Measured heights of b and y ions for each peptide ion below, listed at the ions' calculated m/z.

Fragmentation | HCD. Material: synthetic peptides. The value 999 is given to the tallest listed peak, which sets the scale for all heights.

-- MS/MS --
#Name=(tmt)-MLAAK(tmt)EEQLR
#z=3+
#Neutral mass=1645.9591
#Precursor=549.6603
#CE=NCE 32
mz,rel. int.,Annotation
175.119,729,y1
288.203,70,y2
361.211,290,b1
416.262,300,y3
474.295,200,b2
487.317,380,b5(2+)
516.306,40,y6(2+)
545.304,420,y4
551.838,769,b6(2+)
587.343,270,y8(2+)
616.369,949,b4
643.885,430,y9(2+)
674.347,60,y5
680.389,999,b8(2+)
736.931,609,b9(2+)
1102.642,30,y7

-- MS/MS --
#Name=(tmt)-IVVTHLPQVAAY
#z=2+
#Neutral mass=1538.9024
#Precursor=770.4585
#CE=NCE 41
mz,rel. int.,Annotation
182.081,60,y1
253.118,40,y2
343.254,20,b1
442.323,390,b2
446.795,210,b6(2+)
495.321,40,b7(2+)
541.391,470,b3
559.350,110,b8(2+)
608.884,10,b9(2+)
642.439,999,b4
648.335,10,y6
779.498,410,b5
892.582,130,b6

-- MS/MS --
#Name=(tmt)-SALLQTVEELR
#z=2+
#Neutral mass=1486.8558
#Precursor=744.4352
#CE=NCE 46
mz,rel. int.,Annotation
175.119,819,y1
288.203,689,y2
317.202,509,b1
388.239,759,b2
417.246,190,y3
501.323,999,b3
546.288,50,y4
614.407,529,b4
645.357,50,y5
742.466,260,b5
746.404,50,y6
843.514,110,b6
874.463,40,y7
942.582,20,b7
987.547,50,y8
1071.625,20,b8
1100.631,30,y9
1171.668,30,y10

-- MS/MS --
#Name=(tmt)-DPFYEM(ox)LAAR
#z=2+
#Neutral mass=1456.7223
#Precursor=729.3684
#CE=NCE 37
mz,rel. int.,Annotation
175.119,342,y1
246.156,39,y2
317.193,79,y3
345.197,999,b1
430.277,79,y4
442.250,53,b2
589.318,263,b3
752.382,210,b4
881.424,289,b5
1028.460,39,b6
1113.540,53,y9

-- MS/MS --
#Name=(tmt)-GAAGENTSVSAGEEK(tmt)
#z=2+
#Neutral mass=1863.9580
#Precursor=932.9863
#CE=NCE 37
mz,rel. int.,Annotation
287.192,333,b1
358.229,629,b2
376.276,814,y1
429.266,481,b3
486.287,296,b4
505.318,481,y2
615.330,555,b5
634.361,148,y3
691.382,555,y4
729.373,407,b6
762.419,407,y5
830.421,259,b7
849.452,999,y6
917.453,518,b8
948.520,259,y7
1016.521,481,b9
1035.552,370,y8
1103.553,333,b10
1136.600,222,y9
1174.590,222,b11
1231.612,74,b12
1250.643,222,y10
1360.654,222,b13
1379.685,74,y11
1436.707,185,y12
1489.697,185,b14
1507.744,222,y13
1578.781,37,y14

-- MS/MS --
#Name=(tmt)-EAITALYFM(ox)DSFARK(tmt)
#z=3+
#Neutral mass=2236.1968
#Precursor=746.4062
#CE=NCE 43
mz,rel. int.,Annotation
266.692,20,y2(2+)
302.211,40,y3(2+)
359.213,919,b1
375.745,180,y4(2+)
376.276,699,y1
419.261,829,y5(2+)
430.250,999,b2
476.774,80,y6(2+)
532.377,20,y2
543.334,629,b3
603.414,20,y3
644.382,619,b4
715.419,919,b5
750.482,40,y4
828.503,509,b6
837.514,210,y5
952.541,60,y6
991.566,120,b7

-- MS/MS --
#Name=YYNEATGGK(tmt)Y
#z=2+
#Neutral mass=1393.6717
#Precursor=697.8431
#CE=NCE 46
mz,rel. int.,Annotation
182.081,140,y1
327.134,310,b2
441.177,140,b3
539.339,260,y2
596.361,400,y3
653.382,999,y4
754.430,659,y5
825.467,380,y6
954.509,90,y7
1068.552,40,y8

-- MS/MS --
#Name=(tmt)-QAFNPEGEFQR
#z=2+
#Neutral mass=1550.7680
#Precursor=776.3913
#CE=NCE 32
mz,rel. int.,Annotation
175.119,400,y1
303.178,60,y2
358.229,699,b1
429.266,470,b2
431.706,10,y7(2+)
450.246,350,y3
576.334,420,b3
579.289,20,y4
636.310,589,y5
690.377,999,b4
765.353,40,y6
787.430,30,b5
862.405,629,y7
916.473,330,b6
973.494,130,b7
976.448,290,y8
1102.537,350,b8
1123.517,330,y9
1194.554,629,y10
1249.605,120,b9
1377.664,150,b10

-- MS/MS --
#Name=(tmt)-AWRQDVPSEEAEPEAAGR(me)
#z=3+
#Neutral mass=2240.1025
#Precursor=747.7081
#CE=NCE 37
mz,rel. int.,Annotation
189.135,140,y1
246.156,30,y2
301.207,50,b1
307.666,70,y6(2+)
317.193,30,y3
322.198,70,b3(2+)
386.227,40,b4(2+)
388.230,170,y4
443.740,999,b5(2+)
487.287,30,b2
493.274,130,b6(2+)
517.273,40,y5
541.801,30,b7(2+)
585.317,50,b8(2+)
614.326,490,y6
643.388,30,b3
649.838,160,b9(2+)
714.359,270,b10(2+)
743.368,80,y7
749.878,150,b11(2+)
814.405,420,y8
886.473,100,b5
927.447,60,b14(2+)
943.448,80,y9
970.958,20,y17(2+)
985.542,60,b6
998.484,20,b16(2+)
1072.491,50,y10
1159.523,60,y11
1256.575,160,y12
1355.644,80,y13
1427.712,20,b10

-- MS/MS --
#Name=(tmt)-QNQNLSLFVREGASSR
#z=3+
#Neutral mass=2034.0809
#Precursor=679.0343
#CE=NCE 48
mz,rel. int.,Annotation
120.081,909,Imm-F
175.119,999,y1
262.151,150,y2
349.183,210,y3
358.229,779,b1
381.696,20,y7(2+)
420.220,80,y4
431.230,60,y8(2+)
472.272,569,b2
477.242,509,y5
504.765,20,y9(2+)
600.330,470,b3
604.823,30,y11(2+)
606.284,210,y6
661.365,20,y12(2+)
714.373,539,b4
782.416,30,y14(2+)
827.457,100,b5
839.437,20,y15(2+)
914.489,110,b6
1027.573,20,b7

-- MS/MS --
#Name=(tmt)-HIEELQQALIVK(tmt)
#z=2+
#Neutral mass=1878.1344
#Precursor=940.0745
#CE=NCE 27
mz,rel. int.,Annotation
367.229,739,b1
376.276,999,y1
475.344,779,y2
480.313,370,b2
588.428,330,y3
589.822,300,b8(2+)
609.356,390,b3
701.512,380,y4
738.398,370,b4
772.549,260,y5
851.482,370,b5
979.541,390,b6
1028.667,320,y7
1107.600,240,b7
1141.751,310,y8
1178.637,320,b8
1270.793,220,y9
1291.721,450,b9
1399.836,330,y10
1404.805,310,b10
1503.873,210,b11
1512.920,210,y11

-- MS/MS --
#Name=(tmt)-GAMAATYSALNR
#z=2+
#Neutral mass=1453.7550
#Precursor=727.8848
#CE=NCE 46
mz,rel. int.,Annotation
175.119,759,y1
287.192,500,b1
289.162,100,y2
358.229,669,b2
402.246,60,y3
473.283,50,y4
489.269,679,b3
560.315,999,y5
631.344,799,b5
723.378,50,y6
732.391,500,b6
824.426,30,y7
895.463,100,y8
966.500,40,y9
982.487,90,b8
1097.541,20,y10
1168.578,10,y11
1280.651,20,b11